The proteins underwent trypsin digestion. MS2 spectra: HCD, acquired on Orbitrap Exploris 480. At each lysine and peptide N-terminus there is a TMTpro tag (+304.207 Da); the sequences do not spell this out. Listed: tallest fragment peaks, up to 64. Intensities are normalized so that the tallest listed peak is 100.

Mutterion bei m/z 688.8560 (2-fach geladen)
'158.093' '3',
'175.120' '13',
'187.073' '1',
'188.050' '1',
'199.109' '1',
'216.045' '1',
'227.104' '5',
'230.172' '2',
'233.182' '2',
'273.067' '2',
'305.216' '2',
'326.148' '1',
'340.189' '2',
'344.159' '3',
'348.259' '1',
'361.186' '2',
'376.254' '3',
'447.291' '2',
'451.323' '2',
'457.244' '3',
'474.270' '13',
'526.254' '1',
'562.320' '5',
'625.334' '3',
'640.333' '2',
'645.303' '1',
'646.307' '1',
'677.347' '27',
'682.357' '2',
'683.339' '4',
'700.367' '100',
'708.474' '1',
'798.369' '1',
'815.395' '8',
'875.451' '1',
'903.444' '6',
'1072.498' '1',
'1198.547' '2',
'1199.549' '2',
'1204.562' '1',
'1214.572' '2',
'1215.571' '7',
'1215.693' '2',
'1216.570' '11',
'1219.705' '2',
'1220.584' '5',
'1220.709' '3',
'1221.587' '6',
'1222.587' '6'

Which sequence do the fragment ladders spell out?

Taking the precursor at m/z 688.8560 with its charge of 2+, we get a neutral mass of 1375.697 Da.

Reading from the C-terminal end, the y series starts at water plus a proton (19.018):
y1 175.120: +156.102 = R
y? 361.186: +186.066 = maybe W, or A + D, or E + G; order not shown
y? 474.270: +113.084 = L/I
y? 700.367: +226.097 = maybe E + P; order not shown
y? 815.395: +115.028 = D
From the end of the y ladder to the whole peptide (MH+): 561.31 = maybe A + W, or E + Q, after taking off the terminal +304.21; order not shown

From the N-terminus, the b series, with one proton (1.007) as its origin:
b1 376.254: +375.247 = A with the terminal +304.21
b2 447.291: +71.037 = A
b3 562.320: +115.029 = D
b4 677.347: +115.027 = D
b6 903.444: +226.097 = maybe E + P; order not shown

The steps fix AADD[226.097]L[186.066]R, where a mass stands for residues that they leave open. L is written for L/I.

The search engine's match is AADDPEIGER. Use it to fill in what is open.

PE accounts for the 226.097 gap (calc. 226.095).
GE accounts for the 186.066 gap (calc. 186.064).
Calculated mass 1375.690 Da; observed 1375.697 Da.

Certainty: confident
Peak identities: y1-NH3 at 158.09, y1 at 175.12, int. AD at 187.07, int. PE-CO at 199.11, int. PE at 227.10, cleaved tag at 305.22, int. PEI at 340.19, y3-NH3 at 344.16, a1 at 348.26, y3 at 361.19, b1 at 376.25, b2 at 447.29, y4-NH3 at 457.24, y4 at 474.27, int. PEIGE at 526.25, b3 at 562.32, b4 at 677.35, y6-H2O at 682.36, y6-NH3 at 683.34, y6 at 700.37, y7-NH3 at 798.37, y7 at 815.40, a6 at 875.45, b6 at 903.44